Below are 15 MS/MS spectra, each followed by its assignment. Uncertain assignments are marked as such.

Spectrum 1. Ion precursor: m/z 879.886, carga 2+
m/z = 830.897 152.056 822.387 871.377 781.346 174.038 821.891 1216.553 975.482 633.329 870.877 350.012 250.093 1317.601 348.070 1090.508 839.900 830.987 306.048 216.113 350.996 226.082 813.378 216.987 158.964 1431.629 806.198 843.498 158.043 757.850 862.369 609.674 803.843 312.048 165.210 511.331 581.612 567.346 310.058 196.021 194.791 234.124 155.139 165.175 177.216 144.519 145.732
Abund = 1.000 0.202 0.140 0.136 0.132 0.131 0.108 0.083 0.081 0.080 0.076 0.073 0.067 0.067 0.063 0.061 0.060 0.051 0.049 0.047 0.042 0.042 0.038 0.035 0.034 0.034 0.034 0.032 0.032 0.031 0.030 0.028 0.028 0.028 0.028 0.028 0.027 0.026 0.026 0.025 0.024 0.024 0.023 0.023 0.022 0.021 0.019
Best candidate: unidentified

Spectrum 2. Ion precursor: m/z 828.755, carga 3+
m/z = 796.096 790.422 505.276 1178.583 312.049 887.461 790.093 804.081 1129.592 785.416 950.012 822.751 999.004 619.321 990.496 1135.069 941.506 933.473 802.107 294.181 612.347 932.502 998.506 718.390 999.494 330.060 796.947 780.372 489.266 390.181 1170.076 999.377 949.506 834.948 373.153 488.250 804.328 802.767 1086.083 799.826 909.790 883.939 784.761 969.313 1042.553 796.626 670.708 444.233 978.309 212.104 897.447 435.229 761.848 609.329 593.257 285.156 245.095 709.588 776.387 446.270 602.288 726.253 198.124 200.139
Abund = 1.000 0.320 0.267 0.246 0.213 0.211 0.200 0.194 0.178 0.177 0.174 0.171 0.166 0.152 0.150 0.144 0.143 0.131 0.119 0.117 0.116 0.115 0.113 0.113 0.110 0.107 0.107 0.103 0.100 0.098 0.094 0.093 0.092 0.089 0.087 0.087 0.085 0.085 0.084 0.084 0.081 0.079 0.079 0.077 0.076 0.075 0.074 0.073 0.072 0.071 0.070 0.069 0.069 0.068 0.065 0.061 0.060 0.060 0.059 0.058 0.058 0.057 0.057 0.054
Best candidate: KSSSVTTELQRPSS[+79.9663]VVVNPNFK (confidence 0.50); KSSSVTTELQRPS[+79.9663]SVVVNPNFK (confidence 0.45)
Annotation (top candidate): 198.124: b2-H2O, 212.104: int. NP, 285.156: b3-H2O, 294.181: y2, 488.250: y4-NH3, 489.266: b5, 505.276: y4, 602.288: y5-NH3, 609.329: b11^2, 619.321: y5, 718.390: y6, 776.387: y13^2, 785.416: b15-H3PO4^2, 796.096: parent-H3PO4^3, 822.751: parent-H2O^3, 834.948: b16-H3PO4^2, 883.939: b16^2, 897.447: y15^2, 941.506: b18-H3PO4^2, 949.506: y17-H3PO4^2, 950.012: y17-H3PO4^2 13C, 990.496: b18^2, 998.506: y17^2, 999.004: y17^2 13C, 999.494: y17^2 13C2, 1042.553: y19-H3PO4^2, 1086.083: y20-H3PO4^2, 1129.592: y21-H3PO4^2, 1135.069: y20^2, 1170.076: y21-NH3^2, 1178.583: y21^2

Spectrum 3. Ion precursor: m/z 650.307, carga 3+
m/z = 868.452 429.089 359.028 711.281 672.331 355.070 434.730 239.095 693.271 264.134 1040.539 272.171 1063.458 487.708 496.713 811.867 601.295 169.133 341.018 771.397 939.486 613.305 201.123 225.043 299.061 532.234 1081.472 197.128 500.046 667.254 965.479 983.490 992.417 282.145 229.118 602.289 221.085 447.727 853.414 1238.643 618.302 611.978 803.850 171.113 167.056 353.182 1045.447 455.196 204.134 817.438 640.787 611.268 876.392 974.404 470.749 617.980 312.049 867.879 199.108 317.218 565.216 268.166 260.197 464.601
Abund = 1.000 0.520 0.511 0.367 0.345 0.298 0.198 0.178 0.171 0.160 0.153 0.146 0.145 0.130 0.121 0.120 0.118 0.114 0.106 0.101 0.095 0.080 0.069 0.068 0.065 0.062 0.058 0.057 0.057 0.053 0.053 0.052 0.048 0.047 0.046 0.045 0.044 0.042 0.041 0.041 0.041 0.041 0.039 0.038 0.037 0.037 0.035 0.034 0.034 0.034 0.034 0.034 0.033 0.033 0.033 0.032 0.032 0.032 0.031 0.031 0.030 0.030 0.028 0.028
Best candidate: none found

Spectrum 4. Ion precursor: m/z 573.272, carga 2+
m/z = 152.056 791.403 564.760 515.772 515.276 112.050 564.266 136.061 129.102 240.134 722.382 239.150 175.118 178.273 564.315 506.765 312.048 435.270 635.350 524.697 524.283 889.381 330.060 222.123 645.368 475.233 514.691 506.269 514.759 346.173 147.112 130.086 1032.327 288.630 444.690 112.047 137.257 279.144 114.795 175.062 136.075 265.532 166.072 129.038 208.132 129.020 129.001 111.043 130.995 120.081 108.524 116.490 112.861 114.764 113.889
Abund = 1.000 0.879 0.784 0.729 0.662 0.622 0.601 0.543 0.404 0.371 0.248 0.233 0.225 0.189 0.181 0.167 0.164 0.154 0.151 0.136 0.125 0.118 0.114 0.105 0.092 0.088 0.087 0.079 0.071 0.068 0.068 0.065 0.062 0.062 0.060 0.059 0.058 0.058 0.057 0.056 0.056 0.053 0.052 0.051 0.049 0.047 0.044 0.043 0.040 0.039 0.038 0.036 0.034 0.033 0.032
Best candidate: QKS[+79.9663]SAEFLR (confidence 0.98)
Chemical formula: C46H77N14O18P; Matched intensity: 39%
Annotation: 120.081: imm F, 175.118: y1, 239.150: b2-H2O, 240.134: b2-NH3, 435.270: y3, 524.283: parent-H3PO4^2, 564.266: parent-H2O^2, 564.315: y4, 564.760: parent-NH3^2, 635.350: y5, 722.382: y6, 791.403: y7-H3PO4, 889.381: y7

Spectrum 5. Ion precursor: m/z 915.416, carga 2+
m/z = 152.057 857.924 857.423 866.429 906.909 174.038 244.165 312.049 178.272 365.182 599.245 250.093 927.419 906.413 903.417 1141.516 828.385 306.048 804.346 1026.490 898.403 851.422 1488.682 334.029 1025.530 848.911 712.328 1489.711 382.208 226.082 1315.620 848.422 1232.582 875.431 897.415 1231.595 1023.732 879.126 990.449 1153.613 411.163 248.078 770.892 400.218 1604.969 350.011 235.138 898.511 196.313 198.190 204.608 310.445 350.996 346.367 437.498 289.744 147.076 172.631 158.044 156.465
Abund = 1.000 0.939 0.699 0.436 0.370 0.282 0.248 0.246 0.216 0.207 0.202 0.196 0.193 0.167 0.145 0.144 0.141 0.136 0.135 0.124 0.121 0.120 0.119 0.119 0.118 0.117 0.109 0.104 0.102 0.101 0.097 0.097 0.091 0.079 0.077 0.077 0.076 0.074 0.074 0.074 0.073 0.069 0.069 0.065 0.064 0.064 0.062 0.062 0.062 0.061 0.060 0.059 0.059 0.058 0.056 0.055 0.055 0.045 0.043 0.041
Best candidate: SSGTNNKDVSQITSS[+79.9663]PK (confidence 0.95)
Chemical formula: C70H121N22O33P; Matched intensity: 34%
Annotation: 147.076: a2, 244.165: y2, 400.218: y4-H3PO4, 411.163: y3, 599.245: y5, 712.328: y6, 804.346: b8, 828.385: y15^2, 866.429: parent-H3PO4^2, 875.431: a9, 903.417: b9, 906.413: parent-H2O^2, 906.909: parent-NH3^2, 927.419: y8, 990.449: b10, 1026.490: y9, 1141.516: y10, 1231.595: b12, 1232.582: b12 13C, 1315.620: b13-NH3, 1488.682: b15-H3PO4

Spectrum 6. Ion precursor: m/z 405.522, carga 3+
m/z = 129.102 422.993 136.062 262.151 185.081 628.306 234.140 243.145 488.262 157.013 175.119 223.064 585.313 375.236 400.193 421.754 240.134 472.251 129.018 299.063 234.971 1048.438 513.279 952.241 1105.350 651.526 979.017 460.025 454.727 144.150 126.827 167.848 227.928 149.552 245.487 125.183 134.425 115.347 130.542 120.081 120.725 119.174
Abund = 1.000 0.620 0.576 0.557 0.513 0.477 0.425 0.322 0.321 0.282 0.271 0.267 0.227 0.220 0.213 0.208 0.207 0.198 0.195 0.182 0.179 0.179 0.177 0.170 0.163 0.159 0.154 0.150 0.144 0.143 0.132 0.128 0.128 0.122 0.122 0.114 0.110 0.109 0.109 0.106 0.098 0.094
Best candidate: SRSS[+79.9663]IDNISR (confidence 0.40); S[+79.9663]RSSIDNISR (confidence 0.35); SRS[+79.9663]SIDNISR (confidence 0.25)
Annotation (top candidate): 175.119: y1, 262.151: y2, 375.236: y3, 400.193: b4-H3PO4, 472.251: y4-NH3, 513.279: b5-H3PO4, 628.306: b6-H3PO4

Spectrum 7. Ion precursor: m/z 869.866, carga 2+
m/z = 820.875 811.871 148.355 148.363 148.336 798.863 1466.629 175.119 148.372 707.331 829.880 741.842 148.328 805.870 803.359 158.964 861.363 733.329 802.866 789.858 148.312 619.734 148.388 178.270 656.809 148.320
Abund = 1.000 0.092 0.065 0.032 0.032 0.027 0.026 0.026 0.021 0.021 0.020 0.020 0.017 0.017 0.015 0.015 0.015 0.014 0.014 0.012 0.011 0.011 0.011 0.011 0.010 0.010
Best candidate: no reliable match

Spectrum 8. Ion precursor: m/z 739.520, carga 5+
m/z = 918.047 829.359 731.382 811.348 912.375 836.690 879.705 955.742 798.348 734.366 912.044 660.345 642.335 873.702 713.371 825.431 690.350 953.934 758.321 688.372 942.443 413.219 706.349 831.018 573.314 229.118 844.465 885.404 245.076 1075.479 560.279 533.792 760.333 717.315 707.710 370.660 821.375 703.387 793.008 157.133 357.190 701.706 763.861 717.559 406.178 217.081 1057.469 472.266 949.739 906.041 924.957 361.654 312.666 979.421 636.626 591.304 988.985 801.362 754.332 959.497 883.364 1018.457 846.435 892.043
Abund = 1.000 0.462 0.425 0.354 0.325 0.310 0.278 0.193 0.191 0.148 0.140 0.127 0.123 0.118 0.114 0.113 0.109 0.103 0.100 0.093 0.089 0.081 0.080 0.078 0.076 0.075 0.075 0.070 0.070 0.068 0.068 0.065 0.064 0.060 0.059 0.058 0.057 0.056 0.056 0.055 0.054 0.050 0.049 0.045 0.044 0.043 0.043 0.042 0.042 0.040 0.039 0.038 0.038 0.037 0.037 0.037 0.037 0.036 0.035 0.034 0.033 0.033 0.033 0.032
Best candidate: RVFS[+79.9663]TSAIDEDNENEHQDDTEDQIHKEQQR (confidence 0.80); RVFST[+79.9663]SAIDEDNENEHQDDTEDQIHKEQQR (confidence 0.15); RVFSTS[+79.9663]AIDEDNENEHQDDTEDQIHKEQQR (confidence 0.05)
Annotation (top candidate): 217.081: int. DT, 229.118: int. ID, 245.076: int. DE, 370.660: b6-H2O^2, 406.178: b7-H2O^2, 413.219: y6^2, 472.266: b4-H3PO4, 533.792: y8^2, 560.279: y4, 573.314: b5-H3PO4, 591.304: y9^2, 660.345: b6-H3PO4, 688.372: y5, 706.349: y11^2, 717.315: y17^3, 731.382: b7-H3PO4, 758.321: b6, 760.333: y18^3, 763.861: y12^2, 798.348: y19^3, 801.362: a7, 811.348: b7-H2O, 821.375: y13^2, 825.431: y6, 829.359: b7, 836.690: y20^3, 844.465: b8-H3PO4, 879.705: y21^3, 885.404: y14^2, 918.047: y22^3, 942.443: b8, 953.934: y15^2, 955.742: y23^3, 959.497: b9-H3PO4, 979.421: y24^3, 1018.457: y16^2, 1057.469: b9, 1075.479: y17^2

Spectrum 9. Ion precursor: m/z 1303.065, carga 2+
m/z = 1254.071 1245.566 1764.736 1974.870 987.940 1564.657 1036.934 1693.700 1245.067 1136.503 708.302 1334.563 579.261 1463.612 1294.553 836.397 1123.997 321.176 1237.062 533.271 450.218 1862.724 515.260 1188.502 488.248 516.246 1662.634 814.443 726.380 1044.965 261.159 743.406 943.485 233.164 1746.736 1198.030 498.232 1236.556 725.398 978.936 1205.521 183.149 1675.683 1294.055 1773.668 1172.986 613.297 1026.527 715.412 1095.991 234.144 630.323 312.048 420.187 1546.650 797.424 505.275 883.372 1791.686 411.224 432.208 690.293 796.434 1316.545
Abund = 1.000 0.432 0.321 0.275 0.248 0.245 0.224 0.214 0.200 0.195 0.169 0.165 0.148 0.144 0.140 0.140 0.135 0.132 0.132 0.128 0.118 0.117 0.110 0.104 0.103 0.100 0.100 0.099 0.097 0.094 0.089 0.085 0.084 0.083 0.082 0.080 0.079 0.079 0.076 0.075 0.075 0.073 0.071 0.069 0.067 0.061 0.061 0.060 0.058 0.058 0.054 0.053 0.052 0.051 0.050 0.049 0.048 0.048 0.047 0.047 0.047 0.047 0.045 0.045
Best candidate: LFGTNPIAETEES[+79.9663]GNEKEEESSK (confidence 0.98)
Chemical formula: C105H166N27O48P; Matched intensity: 78%
Annotation: 233.164: a2, 234.144: y2, 261.159: b2, 321.176: y3, 411.224: int. PIAE, 420.187: int. FGTN, 432.208: y4-H2O, 450.218: y4, 505.275: a5, 515.260: b5-H2O, 516.246: b5-NH3, 533.271: b5, 579.261: y5, 613.297: b6-NH3, 630.323: b6, 690.293: y6-H2O, 708.302: y6, 715.412: a7, 725.398: b7-H2O, 726.380: b7-NH3, 743.406: b7, 796.434: b8-H2O, 797.424: b8-NH3, 814.443: b8, 836.397: y7, 943.485: b9, 987.940: y18-H3PO4^2, 1026.527: b10-H2O, 1036.934: y18^2, 1044.965: y19-H3PO4^2, 1123.997: y21-H3PO4^2, 1136.503: y10, 1172.986: y21^2, 1205.521: y11-H3PO4, 1254.071: parent-H3PO4^2, 1294.055: parent-H2O^2, 1294.553: parent-NH3^2, 1334.563: y12-H3PO4, 1463.612: y13-H3PO4, 1564.657: y14-H3PO4, 1662.634: y14, 1693.700: y15-H3PO4, 1764.736: y16-H3PO4, 1773.668: y15-H2O, 1791.686: y15, 1862.724: y16, 1974.870: y18-H3PO4

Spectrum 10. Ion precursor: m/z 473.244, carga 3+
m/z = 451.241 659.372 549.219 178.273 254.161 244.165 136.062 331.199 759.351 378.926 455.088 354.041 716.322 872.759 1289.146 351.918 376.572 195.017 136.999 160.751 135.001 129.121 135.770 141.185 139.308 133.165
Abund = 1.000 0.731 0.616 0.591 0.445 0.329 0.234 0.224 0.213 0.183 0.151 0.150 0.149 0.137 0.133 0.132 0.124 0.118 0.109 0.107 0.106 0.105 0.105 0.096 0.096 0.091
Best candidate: no peptide assigned

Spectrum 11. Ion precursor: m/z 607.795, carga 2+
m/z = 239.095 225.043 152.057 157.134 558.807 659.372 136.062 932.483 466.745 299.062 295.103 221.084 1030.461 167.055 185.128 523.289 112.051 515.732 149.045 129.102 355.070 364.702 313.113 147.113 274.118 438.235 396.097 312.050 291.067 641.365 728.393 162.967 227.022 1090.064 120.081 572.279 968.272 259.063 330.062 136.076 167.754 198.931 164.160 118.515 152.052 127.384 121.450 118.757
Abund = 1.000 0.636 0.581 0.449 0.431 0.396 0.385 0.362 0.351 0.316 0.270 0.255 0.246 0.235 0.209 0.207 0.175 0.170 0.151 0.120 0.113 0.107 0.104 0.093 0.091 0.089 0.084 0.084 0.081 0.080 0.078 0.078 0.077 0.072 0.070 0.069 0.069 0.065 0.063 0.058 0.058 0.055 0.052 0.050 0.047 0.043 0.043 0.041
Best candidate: ALGFS[+79.9663]PASKEK (confidence 0.99)
Chemical formula: C51H84N13O19P; Matched intensity: 39%
Annotation: 120.081: imm F, 129.102: y1-H2O, 147.113: y1, 157.134: a2, 185.128: b2, 364.702: y7-H3PO4^2, 438.235: y8-H3PO4^2, 466.745: y9-H3PO4^2, 515.732: y9^2, 523.289: y10-H3PO4^2, 558.807: parent-H3PO4^2, 572.279: y10^2, 641.365: y6-H2O, 659.372: y6, 728.393: y7-H3PO4, 932.483: y9-H3PO4, 1030.461: y9

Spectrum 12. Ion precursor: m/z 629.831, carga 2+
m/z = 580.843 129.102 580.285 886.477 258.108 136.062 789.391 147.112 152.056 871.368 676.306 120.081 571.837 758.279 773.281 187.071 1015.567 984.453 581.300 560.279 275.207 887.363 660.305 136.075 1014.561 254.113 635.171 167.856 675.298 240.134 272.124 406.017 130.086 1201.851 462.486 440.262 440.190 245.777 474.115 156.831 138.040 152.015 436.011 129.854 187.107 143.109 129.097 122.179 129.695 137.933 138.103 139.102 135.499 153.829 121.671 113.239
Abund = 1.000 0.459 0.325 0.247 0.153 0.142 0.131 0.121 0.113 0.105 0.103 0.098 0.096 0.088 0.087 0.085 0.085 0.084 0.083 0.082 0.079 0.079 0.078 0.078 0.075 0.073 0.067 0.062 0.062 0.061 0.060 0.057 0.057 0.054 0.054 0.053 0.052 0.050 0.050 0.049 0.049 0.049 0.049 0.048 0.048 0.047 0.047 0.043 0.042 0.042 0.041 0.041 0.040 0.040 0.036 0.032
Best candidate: none found

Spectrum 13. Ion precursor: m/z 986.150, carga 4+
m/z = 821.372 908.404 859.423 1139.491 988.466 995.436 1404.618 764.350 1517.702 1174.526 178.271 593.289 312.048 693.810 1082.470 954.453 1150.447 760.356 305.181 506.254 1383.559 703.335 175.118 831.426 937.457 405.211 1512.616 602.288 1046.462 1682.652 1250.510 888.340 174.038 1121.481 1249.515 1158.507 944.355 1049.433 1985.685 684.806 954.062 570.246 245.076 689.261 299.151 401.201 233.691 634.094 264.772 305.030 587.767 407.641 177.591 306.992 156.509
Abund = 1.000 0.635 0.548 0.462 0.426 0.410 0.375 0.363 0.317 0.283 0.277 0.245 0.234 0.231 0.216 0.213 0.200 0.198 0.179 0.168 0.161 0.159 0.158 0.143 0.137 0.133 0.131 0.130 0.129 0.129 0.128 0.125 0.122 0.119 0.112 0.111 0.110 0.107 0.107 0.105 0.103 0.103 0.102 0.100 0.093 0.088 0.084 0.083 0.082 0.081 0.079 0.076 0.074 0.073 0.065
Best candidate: TRDTQTGVEGETEIGS[+79.9663]DEEDSIEDEGSSSGGNSTTER (confidence 0.50); TRDTQTGVEGETEIGSDEEDS[+79.9663]IEDEGSSSGGNSTTER (confidence 0.45)
Annotation (top candidate): 175.118: y1, 245.076: int. DE, 401.201: int. TEIG, 405.211: y3, 506.254: y4, 570.246: y12^2, 587.767: b11^2, 593.289: y5, 602.288: b5, 693.810: b13-H2O^2, 703.335: b6, 760.356: b7, 764.350: y7, 821.372: y8, 831.426: a8, 859.423: b8, 908.404: y9, 988.466: b9, 995.436: y10, 1082.470: y11, 1121.481: y12-H2O, 1139.491: y12, 1174.526: b11, 1250.510: y13-H2O, 1383.559: y14, 1404.618: b13, 1517.702: b14

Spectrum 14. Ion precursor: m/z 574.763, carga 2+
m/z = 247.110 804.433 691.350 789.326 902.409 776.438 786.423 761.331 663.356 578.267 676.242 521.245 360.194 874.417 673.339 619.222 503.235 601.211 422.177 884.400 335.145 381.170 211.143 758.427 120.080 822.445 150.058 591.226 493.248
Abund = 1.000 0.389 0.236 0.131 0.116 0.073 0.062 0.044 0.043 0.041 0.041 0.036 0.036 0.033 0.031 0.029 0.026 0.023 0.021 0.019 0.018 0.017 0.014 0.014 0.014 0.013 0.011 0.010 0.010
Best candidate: AGS[+79.9663]HSVGLLPM (confidence 0.80); AGSHS[+79.9663]VGLLPM (confidence 0.20)
Annotation (top candidate): 150.058: y1, 211.143: int. LP, 247.110: y2, 335.145: b4-H3PO4, 360.194: y3, 422.177: b5-H3PO4, 521.245: b6-H3PO4, 578.267: b7-H3PO4, 591.226: a6, 601.211: b6-H2O, 619.222: b6, 676.242: b7, 691.350: b8-H3PO4, 761.331: a8, 789.326: b8, 804.433: b9-H3PO4, 874.417: a9, 884.400: b9-H2O, 902.409: b9

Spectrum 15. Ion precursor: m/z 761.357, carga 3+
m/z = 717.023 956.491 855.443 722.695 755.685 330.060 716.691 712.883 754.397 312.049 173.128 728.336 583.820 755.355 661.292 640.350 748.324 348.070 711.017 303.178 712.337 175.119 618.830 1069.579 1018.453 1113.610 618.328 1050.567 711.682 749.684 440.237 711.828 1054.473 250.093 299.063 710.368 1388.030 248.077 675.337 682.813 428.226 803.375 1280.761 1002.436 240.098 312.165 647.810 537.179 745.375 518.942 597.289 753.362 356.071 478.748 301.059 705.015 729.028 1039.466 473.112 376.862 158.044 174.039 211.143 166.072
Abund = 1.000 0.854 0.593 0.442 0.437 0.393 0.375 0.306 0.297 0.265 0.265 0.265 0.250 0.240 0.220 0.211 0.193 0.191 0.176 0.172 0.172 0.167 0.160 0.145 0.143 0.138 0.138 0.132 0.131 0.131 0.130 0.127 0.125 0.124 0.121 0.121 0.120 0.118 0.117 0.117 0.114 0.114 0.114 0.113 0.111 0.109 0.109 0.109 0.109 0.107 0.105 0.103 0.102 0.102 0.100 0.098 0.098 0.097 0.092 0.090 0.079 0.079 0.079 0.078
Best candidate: QGSNKYSPSS[+79.9663]PLTTNSIHQR (confidence 0.90); QGSNKYSPS[+79.9663]SPLTTNSIHQR (confidence 0.05)
Chemical formula: C92H149N30O36P; Matched intensity: 40%
Annotation (top candidate): 175.119: y1, 303.178: y2, 312.165: y5-NH3^2, 428.226: y7^2, 440.237: y3, 478.748: y8^2, 583.820: y10^2, 618.328: y11-H3PO4^2, 618.830: y11-H3PO4^2 13C, 640.350: y5, 661.292: b6-NH3, 710.368: y13-H3PO4^2, 748.324: b7-NH3, 754.397: y6, 755.355: parent-H2O^3, 755.685: parent-NH3^3, 855.443: y7, 956.491: y8, 1018.453: b10-H3PO4, 1054.473: b19^2, 1069.579: y9

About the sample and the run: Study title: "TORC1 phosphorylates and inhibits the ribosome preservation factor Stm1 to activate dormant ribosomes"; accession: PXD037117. The study's record names Saccharomyces cerevisiae and Homo sapiens. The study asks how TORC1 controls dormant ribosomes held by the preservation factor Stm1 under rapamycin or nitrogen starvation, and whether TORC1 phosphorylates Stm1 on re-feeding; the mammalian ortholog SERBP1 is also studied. Measured on Orbitrap Fusion Lumos.